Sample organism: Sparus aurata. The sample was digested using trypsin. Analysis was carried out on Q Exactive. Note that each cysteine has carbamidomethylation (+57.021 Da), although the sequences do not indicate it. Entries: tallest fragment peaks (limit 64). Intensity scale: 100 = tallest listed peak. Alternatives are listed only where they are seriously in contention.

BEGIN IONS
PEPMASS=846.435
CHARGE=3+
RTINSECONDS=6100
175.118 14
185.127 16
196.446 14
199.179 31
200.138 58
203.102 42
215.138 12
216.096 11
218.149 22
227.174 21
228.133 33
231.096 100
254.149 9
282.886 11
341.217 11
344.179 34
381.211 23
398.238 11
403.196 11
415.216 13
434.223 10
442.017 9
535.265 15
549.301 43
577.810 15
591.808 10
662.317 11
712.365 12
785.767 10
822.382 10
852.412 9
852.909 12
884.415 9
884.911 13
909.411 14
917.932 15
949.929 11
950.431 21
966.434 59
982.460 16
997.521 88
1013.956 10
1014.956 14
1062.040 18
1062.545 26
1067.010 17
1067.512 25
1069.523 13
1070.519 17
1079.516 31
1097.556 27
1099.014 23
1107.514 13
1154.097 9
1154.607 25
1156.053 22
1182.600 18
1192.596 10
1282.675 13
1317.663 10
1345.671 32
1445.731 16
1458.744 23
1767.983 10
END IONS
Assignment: LLVNEDDRNIYIIGSSSDVSEAK [90%]
PTMs: none
Theoretical neutral mass: 2536.2657 Da
Explained intensity: 33%
Bonds covered: 10 of 22
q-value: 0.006
Protein: RING-type E3 ubiquitin transferase (si:busm1-163l24.3, A0A671W2G1)
Species: Sparus aurata
Neutral mass: 2536.283 Da
Peak assignments: 966.43 [y10] | 200.14 [y2-18] | 1345.67 [b11] | 199.18 [a2] | 1079.52 [y11] | 1154.61 [a10] | 1458.74 [b12] | 1156.05 [y21^2] | 218.15 [y2] | 227.17 [b2] | 1182.60 [b10] | 1070.52 [b9+i] | 535.27 [b9^2] | 909.41 [y9] | 1069.52 [b9] | 591.81 [b10^2] | 1192.60 [y12] | 434.22 [y4] | 822.38 [y8]